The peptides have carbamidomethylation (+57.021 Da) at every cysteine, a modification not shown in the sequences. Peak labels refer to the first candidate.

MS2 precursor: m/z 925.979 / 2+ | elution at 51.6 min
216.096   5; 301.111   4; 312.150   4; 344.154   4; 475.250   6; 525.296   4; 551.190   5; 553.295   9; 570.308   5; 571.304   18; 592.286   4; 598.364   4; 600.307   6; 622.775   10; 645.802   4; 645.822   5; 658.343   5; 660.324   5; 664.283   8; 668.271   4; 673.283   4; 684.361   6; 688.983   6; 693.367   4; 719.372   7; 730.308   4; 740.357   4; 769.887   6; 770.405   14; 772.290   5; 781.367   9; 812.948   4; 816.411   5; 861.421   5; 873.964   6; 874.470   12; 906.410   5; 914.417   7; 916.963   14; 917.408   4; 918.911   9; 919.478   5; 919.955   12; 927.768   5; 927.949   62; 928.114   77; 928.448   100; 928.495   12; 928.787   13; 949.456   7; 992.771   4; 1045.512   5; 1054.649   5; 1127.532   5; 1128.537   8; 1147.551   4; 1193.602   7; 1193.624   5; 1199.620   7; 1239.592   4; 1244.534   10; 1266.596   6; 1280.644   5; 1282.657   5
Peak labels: {"553.295": "b6-18", "571.304": "b6", "658.343": "b7", "816.411": "b9", "916.963": "precursor-18^2", "1045.512": "b11", "1193.624": "y11", "1280.644": "y12"}
Likeliest peptide: PVSSTVSGTTQSWSSLVK [55%]

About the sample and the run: Organism: Homo sapiens. Recorded for this sample: material: esophagogastric junction tissue. Proteolysis: trypsin. Run on autoflex.